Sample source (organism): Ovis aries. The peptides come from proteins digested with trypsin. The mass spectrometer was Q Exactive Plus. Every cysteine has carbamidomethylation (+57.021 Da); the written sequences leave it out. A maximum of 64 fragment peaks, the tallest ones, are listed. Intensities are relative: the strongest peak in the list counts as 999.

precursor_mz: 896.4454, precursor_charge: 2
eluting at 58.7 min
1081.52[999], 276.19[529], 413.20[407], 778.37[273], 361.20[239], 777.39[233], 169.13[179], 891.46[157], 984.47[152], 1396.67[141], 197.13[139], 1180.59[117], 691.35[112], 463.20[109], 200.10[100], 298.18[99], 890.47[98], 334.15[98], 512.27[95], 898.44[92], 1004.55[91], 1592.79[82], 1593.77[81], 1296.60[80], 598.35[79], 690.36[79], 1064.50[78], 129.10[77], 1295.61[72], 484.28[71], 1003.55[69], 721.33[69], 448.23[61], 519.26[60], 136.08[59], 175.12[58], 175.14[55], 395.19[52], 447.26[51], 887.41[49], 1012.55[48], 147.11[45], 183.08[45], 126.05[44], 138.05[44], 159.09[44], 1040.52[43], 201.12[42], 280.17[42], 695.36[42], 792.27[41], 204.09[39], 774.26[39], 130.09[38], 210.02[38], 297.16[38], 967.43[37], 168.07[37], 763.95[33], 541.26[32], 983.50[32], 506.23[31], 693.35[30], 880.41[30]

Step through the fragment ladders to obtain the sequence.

Precursor m/z 896.4454, charge 2+, neutral mass 1790.876 Da.

The y ladder begins at 19.018 (water plus a proton) and is read from the C-terminus:
y1 175.12: +156.10 = R
y2 361.20: +186.08 = W
y 887.41: +526.21 = a stretch that the mass alone does not identify
y 984.47: +97.06 = P
y 1081.52: +97.05 = P
y 1180.59: +99.07 = V
y 1295.61: +115.02 = D
y 1396.67: +101.06 = T
y 1592.79: +196.12 = a gap that fits P + V (order open)
Difference between MH+ and the last y ion: 199.09 = a gap that fits A + Q (order open)

Stepping through the b ions from the N-terminus, beginning from a proton (1.007):
b2 200.10: +199.09 = a gap that fits A + Q (order open)
b3 297.16: +97.06 = P

Across the two ladders, b 297.16 to the complement of y 1396.67: 99.06 = V

Result: <gap 199.09>PVTDVPP<gap 526.21>WR, incomplete where a mass is shown.

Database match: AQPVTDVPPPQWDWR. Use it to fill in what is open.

Gap 199.09 -> AQ (199.096)
Gap 526.21 -> PQWD (526.218)
The whole peptide comes to 1790.874 Da, against 1790.876 measured.

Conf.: high, 99%
Peak identities: 159.09 (immonium W) | 175.12 (y1) | 183.08 (b2-NH3) | 200.10 (b2) | 280.17 (int. PVT-H2O) | 297.16 (b3) | 298.18 (int. PVT) | 361.20 (y2) | 413.20 (int. PVTD) | 512.27 (int. PVTDV) | 541.26 (y8^2) | 693.35 (b7-H2O) | 721.33 (int. PPPQWD) | 887.41 (y6) | 967.43 (y7-NH3) | 984.47 (y7) | 1064.50 (y8-NH3) | 1081.52 (y8) | 1180.59 (y9) | 1295.61 (y10) | 1296.60 (y10+i) | 1396.67 (y11) | 1592.79 (y13)